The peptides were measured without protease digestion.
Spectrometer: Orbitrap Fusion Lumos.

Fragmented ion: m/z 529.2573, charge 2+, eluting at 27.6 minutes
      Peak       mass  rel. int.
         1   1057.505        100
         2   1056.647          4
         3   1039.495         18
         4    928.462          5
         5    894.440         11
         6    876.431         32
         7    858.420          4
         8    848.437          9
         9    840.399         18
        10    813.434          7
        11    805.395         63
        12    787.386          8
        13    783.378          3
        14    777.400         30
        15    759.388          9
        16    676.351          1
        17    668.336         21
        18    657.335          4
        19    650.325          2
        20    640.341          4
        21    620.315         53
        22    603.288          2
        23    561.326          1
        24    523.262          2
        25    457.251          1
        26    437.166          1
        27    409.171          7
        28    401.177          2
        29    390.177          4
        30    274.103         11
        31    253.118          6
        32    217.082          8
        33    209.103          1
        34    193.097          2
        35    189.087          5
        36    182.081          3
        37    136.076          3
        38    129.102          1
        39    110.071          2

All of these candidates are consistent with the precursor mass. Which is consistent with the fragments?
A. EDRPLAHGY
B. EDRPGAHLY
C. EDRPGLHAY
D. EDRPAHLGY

Selected: C, EDRPGLHAY. Matches (b and y ions) = 6 for A, 6 for B, 10 for C and 6 for D.

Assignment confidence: secure, 99%
Fragment matches: 182.081 y1 | 253.118 y2 | 390.177 y3 | 657.335 y6 | 813.434 y7 | 928.462 y8 | 401.177 b3 | 668.336 b6 | 805.395 b7 | 876.431 b8 | 650.325 b6-H2O | 787.386 b7-H2O | 858.420 b8-H2O | 217.082 a2 | 640.341 a6 | 777.400 a7 | 848.437 a8 | 1057.505 p | 110.071 imm(H) | 136.076 imm(Y)